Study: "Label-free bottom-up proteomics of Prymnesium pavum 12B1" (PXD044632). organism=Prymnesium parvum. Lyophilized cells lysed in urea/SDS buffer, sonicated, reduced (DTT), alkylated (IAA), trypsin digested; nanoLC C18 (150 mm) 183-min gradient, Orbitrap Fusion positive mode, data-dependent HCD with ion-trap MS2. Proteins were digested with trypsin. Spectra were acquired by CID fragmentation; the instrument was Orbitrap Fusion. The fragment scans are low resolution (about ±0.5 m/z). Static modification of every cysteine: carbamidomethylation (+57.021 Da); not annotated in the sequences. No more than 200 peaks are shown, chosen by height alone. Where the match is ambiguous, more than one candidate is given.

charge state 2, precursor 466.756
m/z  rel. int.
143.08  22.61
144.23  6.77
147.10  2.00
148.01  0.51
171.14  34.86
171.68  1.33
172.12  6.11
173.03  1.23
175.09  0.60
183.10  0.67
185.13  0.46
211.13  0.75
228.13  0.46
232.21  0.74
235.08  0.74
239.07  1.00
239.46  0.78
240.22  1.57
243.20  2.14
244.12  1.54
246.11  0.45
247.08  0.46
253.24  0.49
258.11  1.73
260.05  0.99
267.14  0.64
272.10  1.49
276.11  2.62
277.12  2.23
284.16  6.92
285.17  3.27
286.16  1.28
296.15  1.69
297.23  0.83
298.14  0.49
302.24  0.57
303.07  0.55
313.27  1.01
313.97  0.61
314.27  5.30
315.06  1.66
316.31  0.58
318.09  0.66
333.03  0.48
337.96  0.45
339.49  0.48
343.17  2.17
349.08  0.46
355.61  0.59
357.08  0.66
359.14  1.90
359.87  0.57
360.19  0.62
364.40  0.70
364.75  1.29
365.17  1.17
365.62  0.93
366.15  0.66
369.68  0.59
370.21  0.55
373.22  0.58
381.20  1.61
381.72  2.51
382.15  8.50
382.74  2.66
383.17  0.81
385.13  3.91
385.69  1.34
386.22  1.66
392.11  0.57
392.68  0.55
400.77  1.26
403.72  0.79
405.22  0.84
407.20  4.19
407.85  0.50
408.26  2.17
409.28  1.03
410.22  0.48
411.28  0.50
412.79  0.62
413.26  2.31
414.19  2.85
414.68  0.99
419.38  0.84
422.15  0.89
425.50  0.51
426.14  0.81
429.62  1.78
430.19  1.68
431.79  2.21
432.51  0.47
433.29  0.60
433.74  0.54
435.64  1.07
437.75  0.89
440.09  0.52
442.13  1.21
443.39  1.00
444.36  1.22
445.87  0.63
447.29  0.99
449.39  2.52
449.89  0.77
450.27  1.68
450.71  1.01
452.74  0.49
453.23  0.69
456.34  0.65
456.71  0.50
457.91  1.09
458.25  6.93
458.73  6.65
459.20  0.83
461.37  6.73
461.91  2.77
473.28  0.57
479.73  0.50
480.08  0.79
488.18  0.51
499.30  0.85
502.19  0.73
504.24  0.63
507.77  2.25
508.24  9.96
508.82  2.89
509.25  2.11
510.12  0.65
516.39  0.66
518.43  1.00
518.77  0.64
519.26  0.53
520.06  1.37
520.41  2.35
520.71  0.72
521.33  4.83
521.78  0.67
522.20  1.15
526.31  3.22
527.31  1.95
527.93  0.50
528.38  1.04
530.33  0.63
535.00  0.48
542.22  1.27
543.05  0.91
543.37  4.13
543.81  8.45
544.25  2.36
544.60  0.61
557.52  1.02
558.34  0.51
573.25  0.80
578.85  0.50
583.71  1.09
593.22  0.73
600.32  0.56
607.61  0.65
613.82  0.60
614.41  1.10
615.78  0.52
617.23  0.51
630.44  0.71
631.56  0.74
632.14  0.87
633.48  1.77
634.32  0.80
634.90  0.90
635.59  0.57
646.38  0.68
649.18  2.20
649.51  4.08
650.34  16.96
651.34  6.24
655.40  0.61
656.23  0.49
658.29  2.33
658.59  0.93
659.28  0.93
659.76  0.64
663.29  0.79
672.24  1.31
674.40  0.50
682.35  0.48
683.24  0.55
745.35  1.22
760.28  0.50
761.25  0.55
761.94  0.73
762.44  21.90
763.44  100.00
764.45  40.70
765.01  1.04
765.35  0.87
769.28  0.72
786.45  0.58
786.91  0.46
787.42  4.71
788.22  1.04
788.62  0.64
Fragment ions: 143.08 -> a2 | 147.10 -> y1 | 171.14 -> b2 | 276.11 -> y2 | 284.16 -> b3 | 382.15 -> y6++ | 407.20 -> y3 | 413.26 -> b4 | 508.24 -> b5-H2O | 520.41 -> y4 | 526.31 -> b5 | 762.44 -> y6
Interpretation: AVLELMEK
Assignment confidence: 99%
Lower-ranked matches: none
Chemical formula: C41H73N9O13S
Intensity explained: 23%
Backbone bonds with an ion: 6 of 7
Protein: Elongation factor Tu (AB1Y20_009925, A0AB34K1T4)
Location: 244-251
Organism: Prymnesium parvum
Residues the ladder does not order: A1-V2